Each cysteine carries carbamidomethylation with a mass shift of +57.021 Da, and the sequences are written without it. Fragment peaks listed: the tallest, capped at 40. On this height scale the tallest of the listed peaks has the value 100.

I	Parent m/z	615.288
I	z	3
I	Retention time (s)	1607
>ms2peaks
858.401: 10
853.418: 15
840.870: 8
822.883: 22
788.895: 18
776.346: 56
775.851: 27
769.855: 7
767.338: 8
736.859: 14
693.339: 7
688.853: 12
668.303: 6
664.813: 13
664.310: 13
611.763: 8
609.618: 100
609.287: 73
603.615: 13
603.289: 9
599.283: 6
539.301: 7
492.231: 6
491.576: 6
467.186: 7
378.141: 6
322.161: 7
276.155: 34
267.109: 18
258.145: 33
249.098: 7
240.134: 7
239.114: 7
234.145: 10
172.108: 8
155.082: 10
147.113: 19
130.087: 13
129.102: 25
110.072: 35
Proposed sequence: QAGDSSSHRQQGITDEK
Probability: 90%
Matched intensity: 72%
Backbone bonds with an ion: 7 of 16
Source protein: Sperm-associated antigen 1 (SPAG1, Q07617)
Protein's organism: Homo sapiens
Observed mass: 1842.842 Da
Order not shown by the fragments: G3-D4, S6-I13, T14-D15
Fragment ions: 609.618 [precursor-NH3^3], 609.287 [precursor-H2O^3], 776.346 [b15-NH3^2], 110.072 [Imm-H], 276.155 [y2], 258.145 [y2-H2O], 775.851 [b15-H2O^2], 129.102 [y1-H2O], 822.883 [y15^2], 147.113 [y1], 736.859 [y13^2], 130.087 [y1-NH3], 858.401 [y16^2], 172.108 [a2], 840.870 [b16-NH3^2], 611.763 [b12-NH3^2], 239.114 [b3-H2O], 693.339 [y12^2], 668.303 [b13-NH3^2], 492.231 [y4]

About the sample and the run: Organism(s): Homo sapiens. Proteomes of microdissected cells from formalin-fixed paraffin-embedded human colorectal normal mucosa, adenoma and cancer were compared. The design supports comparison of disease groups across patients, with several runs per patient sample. Sample details: material: colorectal tissue, microdissected cells (FFPE); clinical group: adenoma. The protein sample was treated with trypsin for digestion. Fragmentation by HCD.